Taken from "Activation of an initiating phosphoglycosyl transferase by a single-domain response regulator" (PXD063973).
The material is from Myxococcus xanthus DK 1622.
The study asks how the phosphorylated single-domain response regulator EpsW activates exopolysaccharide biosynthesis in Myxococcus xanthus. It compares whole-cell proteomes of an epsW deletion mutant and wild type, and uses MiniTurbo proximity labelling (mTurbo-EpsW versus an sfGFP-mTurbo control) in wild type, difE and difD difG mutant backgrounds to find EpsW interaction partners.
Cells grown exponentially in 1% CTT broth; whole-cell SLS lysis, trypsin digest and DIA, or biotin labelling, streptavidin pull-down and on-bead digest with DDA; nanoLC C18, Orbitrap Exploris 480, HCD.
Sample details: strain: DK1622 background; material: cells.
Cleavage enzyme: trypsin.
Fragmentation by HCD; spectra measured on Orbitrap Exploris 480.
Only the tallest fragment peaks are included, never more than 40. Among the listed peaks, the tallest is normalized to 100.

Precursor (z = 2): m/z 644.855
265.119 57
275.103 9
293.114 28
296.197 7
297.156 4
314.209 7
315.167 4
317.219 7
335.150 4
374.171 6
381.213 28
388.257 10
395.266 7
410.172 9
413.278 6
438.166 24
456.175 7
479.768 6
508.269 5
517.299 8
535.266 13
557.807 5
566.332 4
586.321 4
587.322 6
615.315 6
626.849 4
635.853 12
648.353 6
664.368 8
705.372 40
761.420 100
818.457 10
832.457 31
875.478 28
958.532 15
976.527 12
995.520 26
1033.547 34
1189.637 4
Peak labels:
335.150	y2 +C(cam)R
535.266	y4 +SI
648.353	y5 +L
705.372	y6 +G
818.457	y7 +L
875.478	y8 +G
976.527	y9 +T
1033.547	y10 +G
1189.637	y12 +GV
508.269	y10-H2O++
557.807	y11-H2O++
586.321	y12-H2O++
566.332	b7-H2O
635.853	precursor-H2O++
296.197	internal-LSI-H2O
314.209	internal-LSI
315.167	internal-GVGT
Call: VGVGTGLGLSIC(cam)R
Est. probability: 99%
PTMs: carbamidomethylation on C12
Formula: C54H97N17O17S
Share of listed intensity explained: 33%
Backbone bonds with an ion: 9 of 12
From protein: histidine kinase (asgA, Q1D8Y4)
Species: Myxococcus xanthus